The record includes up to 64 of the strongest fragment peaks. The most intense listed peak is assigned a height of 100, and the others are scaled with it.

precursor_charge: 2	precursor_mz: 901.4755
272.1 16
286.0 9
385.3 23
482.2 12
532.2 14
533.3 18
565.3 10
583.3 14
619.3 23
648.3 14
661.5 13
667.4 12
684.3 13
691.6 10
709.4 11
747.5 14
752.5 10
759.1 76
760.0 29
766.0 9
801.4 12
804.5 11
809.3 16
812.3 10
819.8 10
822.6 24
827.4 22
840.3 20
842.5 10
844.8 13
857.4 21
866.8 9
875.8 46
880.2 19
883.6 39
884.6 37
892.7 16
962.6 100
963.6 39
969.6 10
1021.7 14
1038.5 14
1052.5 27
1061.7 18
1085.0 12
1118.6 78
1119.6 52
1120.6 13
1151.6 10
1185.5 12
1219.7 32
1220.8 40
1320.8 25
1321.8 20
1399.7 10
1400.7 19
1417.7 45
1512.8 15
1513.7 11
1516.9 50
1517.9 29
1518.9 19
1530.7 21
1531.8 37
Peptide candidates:
1. NGNPVTTGVSETIFLPR (confidence 99%)
Chemical formula: C79H128N22O26
Calculated mass: 1800.9370 Da
Explained intensity: 55%
Backbone bonds with an ion: 8 of 16
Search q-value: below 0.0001
Measured neutral mass: 1800.936 Da
Order taken from the database: N1-N3, P4-V5, S10-F14, P16-R17
Matched peaks: 272.1 -> y2, 286.0 -> b3, 385.3 -> y3, 482.2 -> b5, 565.3 -> b6-H2O, 583.3 -> b6, 667.4 -> b7-NH3, 684.3 -> b7, 759.1 -> y14 2+, 840.3 -> b9, 892.7 -> prec-H2O 2+, 962.6 -> y8, 963.6 -> y8 13C, 1038.5 -> b11-H2O, 1061.7 -> y9, 1118.6 -> y10, 1119.6 -> y10 13C, 1219.7 -> y11, 1320.8 -> y12, 1321.8 -> y12 13C, 1399.7 -> b14-H2O, 1400.7 -> b14-NH3, 1417.7 -> b14, 1512.8 -> b15-H2O, 1513.7 -> b15-H2O 13C, 1516.9 -> y14, 1517.9 -> y14 13C, 1530.7 -> b15

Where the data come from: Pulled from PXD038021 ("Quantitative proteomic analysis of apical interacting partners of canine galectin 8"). Species: Canis lupus familiaris. Sample conditions: treatment: GST-galectin 8 pull-down; extract: apical biotinylation and two-step affinity purification. Peptides were generated by digestion with trypsin. The peptide ions were fragmented by CID; the mass spectrometer was LTQ Orbitrap Elite. MS2 resolution: low (0.5 m/z tolerance).